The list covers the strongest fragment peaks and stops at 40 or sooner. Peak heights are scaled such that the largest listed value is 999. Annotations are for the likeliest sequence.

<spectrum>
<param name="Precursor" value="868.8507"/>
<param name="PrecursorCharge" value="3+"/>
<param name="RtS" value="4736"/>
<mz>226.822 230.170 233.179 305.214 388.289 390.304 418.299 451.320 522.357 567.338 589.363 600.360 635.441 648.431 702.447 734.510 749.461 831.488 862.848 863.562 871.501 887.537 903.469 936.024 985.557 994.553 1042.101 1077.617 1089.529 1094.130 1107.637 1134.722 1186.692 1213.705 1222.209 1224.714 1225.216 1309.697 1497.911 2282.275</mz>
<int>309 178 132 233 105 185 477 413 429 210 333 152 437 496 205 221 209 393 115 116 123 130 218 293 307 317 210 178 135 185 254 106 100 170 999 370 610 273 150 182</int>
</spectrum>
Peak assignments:
mz,ion
305.214,cleaved tag
390.304,a1
418.299,b1
451.320,y1
522.357,y2
589.363,b3
635.441,y3
648.431,y6^2+
702.447,b4
734.510,y4
749.461,y8^2+
831.488,b5
862.848,prec-H2O^3+
871.501,b10^2+
887.537,y10^2+
936.024,b11^2+
985.557,b12^2+
994.553,b6
1042.101,b13^2+
1077.617,b14^2+
1094.130,y14^2+
1107.637,b7
1309.697,b9
1497.911,y8
Likeliest peptide: [TMTpro]-IGNIEYISDK[TMTpro]EVLAK[TMTpro]
Estimated confidence: near certain
Precursor mass error: -2.0 ppm; Share of listed intensity explained: 62%; Cleavages seen: 12 of 14; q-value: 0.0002; Source protein: Alanine--tRNA ligase (alaS, P61698); Residues: 260-274; Species: Bdellovibrio bacteriovorus; Observed mass: 2603.530 Da; Order taken from the database: G2-N3, S8-D9

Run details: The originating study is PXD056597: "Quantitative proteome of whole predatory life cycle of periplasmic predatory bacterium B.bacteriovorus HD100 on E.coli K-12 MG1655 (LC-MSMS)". Origin (species): Bdellovibrio bacteriovorus HD100. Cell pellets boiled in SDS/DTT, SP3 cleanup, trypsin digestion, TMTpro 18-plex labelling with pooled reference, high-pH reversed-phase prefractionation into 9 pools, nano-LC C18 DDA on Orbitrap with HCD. The protease used was trypsin. The peptides were measured on Orbitrap Fusion Lumos.